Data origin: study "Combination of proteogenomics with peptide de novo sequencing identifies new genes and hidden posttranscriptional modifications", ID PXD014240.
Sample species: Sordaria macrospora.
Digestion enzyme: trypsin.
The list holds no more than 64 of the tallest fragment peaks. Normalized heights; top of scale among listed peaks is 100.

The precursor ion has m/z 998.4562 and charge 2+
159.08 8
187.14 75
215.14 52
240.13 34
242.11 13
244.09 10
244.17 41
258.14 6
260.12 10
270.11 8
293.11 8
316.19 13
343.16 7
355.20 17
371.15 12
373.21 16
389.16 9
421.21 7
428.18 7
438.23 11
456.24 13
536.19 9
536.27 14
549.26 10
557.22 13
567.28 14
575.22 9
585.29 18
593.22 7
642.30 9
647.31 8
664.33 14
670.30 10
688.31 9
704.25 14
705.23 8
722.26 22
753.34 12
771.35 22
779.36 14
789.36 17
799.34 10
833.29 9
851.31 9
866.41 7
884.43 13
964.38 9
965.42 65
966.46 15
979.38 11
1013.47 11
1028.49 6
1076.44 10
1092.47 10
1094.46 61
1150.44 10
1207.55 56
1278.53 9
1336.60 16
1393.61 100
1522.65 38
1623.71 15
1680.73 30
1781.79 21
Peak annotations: {"244.17": "y2", "536.27": "y4", "664.33": "y5", "779.36": "y6", "965.42": "y8", "1094.46": "y9", "1207.55": "y10", "1336.60": "y11", "1393.61": "y12", "1522.65": "y13", "1680.73": "y15", "1781.79": "y16", "215.14": "b2", "316.19": "b3", "373.21": "b4", "789.36": "b8", "1623.71": "b15", "647.31": "y5-NH3", "1076.44": "y9-H2O", "688.31": "y12-H2O^2", "355.20": "b4-H2O", "456.24": "b5-H2O", "585.29": "b6-H2O", "642.30": "b7-H2O", "771.35": "b8-H2O", "884.43": "b9-H2O", "1013.47": "b10-H2O", "187.14": "a2", "159.08": "internal-TG", "240.13": "internal-EK-H2O", "242.11": "internal-TGT-H2O", "244.09": "internal-DQ", "258.14": "internal-EK", "260.12": "internal-TGT", "293.11": "internal-YE", "389.16": "internal-TGTE", "421.21": "internal-YEK", "536.19": "internal-EDQY"}
Match: TLTGTEGEIEGEDQYEKP 99%
PTMs: none | Calculated monoisotopic mass: 1994.8957 Da | Precursor mass error: +1.1 ppm | Explained intensity: 77% | Bond coverage: 14 of 17 | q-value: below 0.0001